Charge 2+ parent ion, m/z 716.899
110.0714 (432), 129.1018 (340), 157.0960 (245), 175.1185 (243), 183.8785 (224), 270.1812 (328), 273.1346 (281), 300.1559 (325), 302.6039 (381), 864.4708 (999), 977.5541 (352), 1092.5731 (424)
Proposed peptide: GVLADIQSGAFAKR (90%)
Formula: C63H105N19O19; Calculated monoisotopic mass: 1431.7834 Da; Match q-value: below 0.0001; Source protein: Ketol-acid reductoisomerase (ilvC, A0ACD4B1R5); Position in protein: 278-291; Neutral mass: 1431.783 Da
Peak labels: y8 (864.4708), y10 (1092.5731), y9 (977.5541), a2 (129.1018), b3 (270.1812), int. LAD (300.1559), b2 (157.0960), y1 (175.1185)

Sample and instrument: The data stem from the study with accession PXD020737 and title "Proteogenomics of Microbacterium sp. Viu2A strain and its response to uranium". The sample was taken from Microbacterium sp. Experimental condition: strain: Viu2A. Protein digestion was performed with trypsin. MS instrument: Q Exactive HF.